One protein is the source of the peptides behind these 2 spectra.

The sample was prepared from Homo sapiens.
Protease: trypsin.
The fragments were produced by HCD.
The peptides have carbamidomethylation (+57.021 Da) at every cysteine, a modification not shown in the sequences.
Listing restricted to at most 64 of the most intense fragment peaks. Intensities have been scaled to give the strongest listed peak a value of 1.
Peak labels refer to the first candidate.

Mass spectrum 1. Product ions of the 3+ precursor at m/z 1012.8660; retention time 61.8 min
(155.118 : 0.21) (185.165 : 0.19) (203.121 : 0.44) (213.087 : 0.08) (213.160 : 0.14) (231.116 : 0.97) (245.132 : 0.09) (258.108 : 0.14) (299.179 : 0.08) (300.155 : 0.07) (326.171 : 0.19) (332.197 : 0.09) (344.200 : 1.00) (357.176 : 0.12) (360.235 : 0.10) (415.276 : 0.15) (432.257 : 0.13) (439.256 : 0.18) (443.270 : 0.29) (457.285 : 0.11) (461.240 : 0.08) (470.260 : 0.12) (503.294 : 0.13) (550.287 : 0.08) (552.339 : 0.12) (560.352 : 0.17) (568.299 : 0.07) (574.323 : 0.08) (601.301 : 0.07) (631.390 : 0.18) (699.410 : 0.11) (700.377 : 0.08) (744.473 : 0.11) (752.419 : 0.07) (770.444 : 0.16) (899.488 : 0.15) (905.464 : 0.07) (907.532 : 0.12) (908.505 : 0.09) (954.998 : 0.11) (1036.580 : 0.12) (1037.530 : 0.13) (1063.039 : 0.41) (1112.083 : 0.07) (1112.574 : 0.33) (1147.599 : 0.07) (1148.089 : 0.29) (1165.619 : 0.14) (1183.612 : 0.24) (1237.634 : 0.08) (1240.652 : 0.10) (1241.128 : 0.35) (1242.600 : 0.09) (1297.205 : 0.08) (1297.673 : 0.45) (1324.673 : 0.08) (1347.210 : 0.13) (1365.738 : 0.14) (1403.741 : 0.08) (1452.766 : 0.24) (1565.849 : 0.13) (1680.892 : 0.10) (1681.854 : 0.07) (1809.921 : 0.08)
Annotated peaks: 360.235 y3 +GRK; 560.352 y5 +SL; 631.390 y6 +A; 744.473 y7 +L; 907.532 y8 +Y; 1036.580 y9 +E; 1165.619 y10 +E; 1365.738 y12 +SL; 1452.766 y13 +S; 1565.849 y14 +L; 1680.892 y15 +D; 1809.921 y16 +E; 905.464 y16++; 954.998 y17++ +V; 1063.039 y19++ +TN[+0.9840]; 1112.574 y20++ +V; 1148.089 y21++ +A; 1183.612 y22++ +A; 1241.128 y23++ +D; 1297.673 y24++ +I; 1347.210 y25++ +V; 1403.741 y26++ +L; 231.116 b2 +VM; 344.200 b3 +L; 443.270 b4 +V; 1147.599 y10-H2O; 203.121 a2; 415.276 a4; 185.165 internal LV-CO; 213.160 internal LV; 245.132 internal ML; 258.108 internal DAA; 300.155 internal IDA; 357.176 internal DAAV; 457.285 internal MLVI
Interpretation: VMLVIDAAVTN[+0.9840]VEDLSSLEEYLASLGRK [99%]

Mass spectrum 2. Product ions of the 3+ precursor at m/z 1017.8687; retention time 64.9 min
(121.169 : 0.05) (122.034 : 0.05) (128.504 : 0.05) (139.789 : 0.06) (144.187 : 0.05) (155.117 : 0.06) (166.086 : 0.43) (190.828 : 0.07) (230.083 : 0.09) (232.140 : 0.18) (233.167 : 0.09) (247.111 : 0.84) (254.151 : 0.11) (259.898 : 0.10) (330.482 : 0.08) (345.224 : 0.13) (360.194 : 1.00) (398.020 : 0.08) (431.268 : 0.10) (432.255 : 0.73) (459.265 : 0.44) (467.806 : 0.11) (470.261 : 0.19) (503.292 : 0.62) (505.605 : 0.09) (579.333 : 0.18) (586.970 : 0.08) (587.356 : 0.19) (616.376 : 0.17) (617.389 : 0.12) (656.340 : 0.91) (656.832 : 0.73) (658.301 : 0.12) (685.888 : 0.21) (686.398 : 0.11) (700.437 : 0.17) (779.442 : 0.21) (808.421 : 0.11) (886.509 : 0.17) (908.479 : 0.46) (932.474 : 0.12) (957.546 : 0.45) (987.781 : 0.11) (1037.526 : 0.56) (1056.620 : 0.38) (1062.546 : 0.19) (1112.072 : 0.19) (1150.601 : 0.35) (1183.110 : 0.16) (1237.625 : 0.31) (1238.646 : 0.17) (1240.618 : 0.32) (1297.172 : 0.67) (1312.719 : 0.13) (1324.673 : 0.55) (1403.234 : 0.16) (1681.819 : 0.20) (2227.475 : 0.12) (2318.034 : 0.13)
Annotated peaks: 232.140 y2 +GR; 345.224 y3 +L; 432.255 y4 +S; 503.292 y5 +A; 616.376 y6 +L; 779.442 y7 +Y; 908.479 y8 +E; 1037.526 y9 +E; 1150.601 y10 +L; 1237.625 y11 +S; 1324.673 y12 +S; 1681.819 y15 +EDL; 587.356 b5; 700.437 b6 +I; 886.509 b8 +DA; 957.546 b9 +A; 1056.620 b10 +V; 579.333 b11++ +T; 685.888 b13++ +NV; 470.261 b9-H2O++; 247.111 internal VM[+15.9949]; 360.194 internal VM[+15.9949]L; 459.265 internal VM[+15.9949]LV
Interpretation: KVM[+15.9949]LVIDAAVTNVEDLSSLEEYLASLGR [99%]

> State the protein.
Neuroglobin (NGB, Q9NPG2).

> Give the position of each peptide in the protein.
KVMLVIDAAVTNVEDLSSLEEYLASLGR (67-94), VMLVIDAAVTNVEDLSSLEEYLASLGRK (68-95).

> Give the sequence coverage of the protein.
Of 151 residues, they cover 29 (19%).